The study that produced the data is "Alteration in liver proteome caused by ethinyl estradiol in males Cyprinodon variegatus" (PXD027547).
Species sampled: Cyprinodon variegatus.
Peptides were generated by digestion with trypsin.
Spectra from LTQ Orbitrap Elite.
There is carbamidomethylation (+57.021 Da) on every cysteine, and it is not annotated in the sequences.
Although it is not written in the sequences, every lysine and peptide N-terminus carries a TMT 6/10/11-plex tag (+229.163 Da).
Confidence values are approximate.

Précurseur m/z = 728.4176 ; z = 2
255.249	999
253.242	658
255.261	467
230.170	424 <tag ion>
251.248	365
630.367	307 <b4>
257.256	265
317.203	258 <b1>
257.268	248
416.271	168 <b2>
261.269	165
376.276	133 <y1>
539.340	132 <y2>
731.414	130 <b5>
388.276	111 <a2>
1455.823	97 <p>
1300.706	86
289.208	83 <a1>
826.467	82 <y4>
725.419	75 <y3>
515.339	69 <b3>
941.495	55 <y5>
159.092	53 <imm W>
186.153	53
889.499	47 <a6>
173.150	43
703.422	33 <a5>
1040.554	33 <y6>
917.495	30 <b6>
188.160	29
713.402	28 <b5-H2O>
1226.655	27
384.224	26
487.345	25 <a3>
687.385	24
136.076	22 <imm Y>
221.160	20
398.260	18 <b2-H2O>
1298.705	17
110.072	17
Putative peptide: SVVDTWYK, 0.99
Modified residues: only the fixed ones; Formula: C63[13C]8H108N12[15N]2O18; Monoisotopic mass: 1454.8175 Da; Matched intensity: 41%; Bond coverage: 7 of 7; Protein match: Cystathionine beta-synthase (A0A3Q2D3F5); Protein positions: 342-349; Species: Cyprinodon variegatus; Stretches of unproven order: none